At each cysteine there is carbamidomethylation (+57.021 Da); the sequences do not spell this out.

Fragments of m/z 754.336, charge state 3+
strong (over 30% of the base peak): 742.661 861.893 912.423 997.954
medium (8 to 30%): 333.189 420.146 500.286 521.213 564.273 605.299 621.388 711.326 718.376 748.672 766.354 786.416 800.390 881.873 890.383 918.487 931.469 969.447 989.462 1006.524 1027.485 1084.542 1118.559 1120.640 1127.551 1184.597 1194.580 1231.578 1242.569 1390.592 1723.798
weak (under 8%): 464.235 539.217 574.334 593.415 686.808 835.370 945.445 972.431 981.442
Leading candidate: EHGNTPGYYDGRYWTMWK
How sure: 90%
PTMs: none
Elemental formula: C104H137N27O29S
Intensity explained: 50%
Cleavages seen: 9 of 17
Stretches of unproven order: P6-Y9, G11-T15, W17-K18
Fragment annotation:
y2: 333.189
y3: 464.235
b5-H2O: 521.213
b5: 539.217
y8^2: 564.273
y17^3: 711.326
p-NH3^3: 748.672
y13^2: 861.893
b15-H2O^2: 890.383
y14^2: 912.423
y15^2: 969.447
y16^2: 997.954
y8: 1127.551
y9: 1242.569

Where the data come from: Sample: Arabidopsis thaliana. Conditions of this sample: material: rosette leaf, StrepTactin affinity eluate. The protein sample was treated with trypsin for digestion. Instrument | Q Exactive.